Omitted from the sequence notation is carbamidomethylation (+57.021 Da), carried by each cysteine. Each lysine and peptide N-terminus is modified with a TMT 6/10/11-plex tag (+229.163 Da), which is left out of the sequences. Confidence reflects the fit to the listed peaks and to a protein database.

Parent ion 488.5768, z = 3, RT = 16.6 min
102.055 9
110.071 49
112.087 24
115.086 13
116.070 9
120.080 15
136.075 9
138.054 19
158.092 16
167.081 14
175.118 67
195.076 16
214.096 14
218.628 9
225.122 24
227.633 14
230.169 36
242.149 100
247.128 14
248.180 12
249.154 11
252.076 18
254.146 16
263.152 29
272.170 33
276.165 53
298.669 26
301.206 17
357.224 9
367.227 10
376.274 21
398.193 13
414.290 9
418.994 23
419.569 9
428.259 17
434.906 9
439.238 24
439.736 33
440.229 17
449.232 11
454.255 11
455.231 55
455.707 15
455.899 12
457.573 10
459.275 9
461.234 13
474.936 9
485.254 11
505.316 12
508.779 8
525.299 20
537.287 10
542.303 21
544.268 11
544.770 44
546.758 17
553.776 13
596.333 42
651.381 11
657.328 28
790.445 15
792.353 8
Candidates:
#1 HSAALDNAVT[Phospho]R (secure)
Modifications: phosphorylation on T10
Formula: C55[13C]4H100N18[15N]O22P
Precursor error: -3.2 ppm
Matched intensity: 35%
Cleavages seen: 5 of 10
Precursor neutral mass: 1462.709 Da
Residues the ladder does not order: L5-T10
Fragment ions:
175.118,y1
110.071,immonium H
596.333,b4
230.169,cleaved tag
263.152,b3++
657.328,y6-H3PO4
298.669,b4++
112.087,immonium R-NH3
542.303,y5-H3PO4
525.299,b3
428.259,y4-H3PO4
158.092,y1-NH3
254.146,b3-H2O++
227.633,b2++
461.234,b7-NH3++
454.255,b2
367.227,b1
357.224,y3-H3PO4
218.628,b2-H2O++

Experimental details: The specimen is from Danio rerio. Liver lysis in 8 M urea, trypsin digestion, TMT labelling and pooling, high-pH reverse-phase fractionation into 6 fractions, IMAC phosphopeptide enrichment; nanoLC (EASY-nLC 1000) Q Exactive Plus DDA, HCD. Enzymatic digestion was performed using trypsin. Peptides were fragmented with HCD and the spectra were recorded on Q Exactive Plus.